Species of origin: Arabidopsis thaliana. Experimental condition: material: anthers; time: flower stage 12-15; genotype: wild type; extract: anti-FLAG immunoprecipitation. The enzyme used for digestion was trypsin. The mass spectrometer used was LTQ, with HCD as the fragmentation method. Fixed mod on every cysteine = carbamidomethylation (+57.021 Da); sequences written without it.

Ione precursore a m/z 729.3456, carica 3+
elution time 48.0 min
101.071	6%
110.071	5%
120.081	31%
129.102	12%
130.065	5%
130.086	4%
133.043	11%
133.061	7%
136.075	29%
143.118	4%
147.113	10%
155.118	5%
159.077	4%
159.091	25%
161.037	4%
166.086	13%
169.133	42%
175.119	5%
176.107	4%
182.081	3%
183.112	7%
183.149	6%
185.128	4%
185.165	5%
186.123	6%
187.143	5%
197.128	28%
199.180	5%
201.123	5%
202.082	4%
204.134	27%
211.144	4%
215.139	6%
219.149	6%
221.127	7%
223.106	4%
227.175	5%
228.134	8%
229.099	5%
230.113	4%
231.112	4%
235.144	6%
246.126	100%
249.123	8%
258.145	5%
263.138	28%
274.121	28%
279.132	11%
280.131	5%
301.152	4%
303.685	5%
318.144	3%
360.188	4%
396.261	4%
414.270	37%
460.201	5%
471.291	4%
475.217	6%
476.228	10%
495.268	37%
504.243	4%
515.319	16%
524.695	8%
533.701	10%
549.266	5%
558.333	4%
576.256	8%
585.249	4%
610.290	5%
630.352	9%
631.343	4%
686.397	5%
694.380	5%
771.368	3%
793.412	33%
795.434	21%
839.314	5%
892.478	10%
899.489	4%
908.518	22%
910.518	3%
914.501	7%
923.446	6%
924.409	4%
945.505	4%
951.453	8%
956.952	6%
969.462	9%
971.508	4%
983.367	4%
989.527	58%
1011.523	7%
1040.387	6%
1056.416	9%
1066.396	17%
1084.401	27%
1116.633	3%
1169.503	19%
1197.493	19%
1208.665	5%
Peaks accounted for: imm Q (101.07), y1-H2O (129.10), y1-NH3 (130.09), a1 (133.04), imm Y (136.08), y1 (147.11), imm W (159.09), internal PV-CO (169.13), internal IP-CO (183.15), y2-H2O (186.12), internal TI-CO (187.14), internal PV (197.13), y2 (204.13), internal IP (211.14), internal TI (215.14), internal VY-CO (235.14), a2 (246.13), internal VY (263.14), b2 (274.12), internal PVY (360.19), y4-H2O (396.26), y4 (414.27), b3 (460.20), internal PVYD (475.22), y9++ (495.27), y5 (515.32), y6 (630.35), y15++ (771.37), y7 (793.41), b7 (839.31), y8 (892.48), y18++ (956.95), y9-H2O (971.51), b9 (983.37), y9 (989.53), a10 (1056.42), b10-H2O (1066.40), b10 (1084.40), a11 (1169.50), b11 (1197.49)
Top candidate: CIWGQGDGSTIPVYDTPIGK plus a sodium ion in place of a proton (+21.982 Da), site not determined
Estimated probability: 90%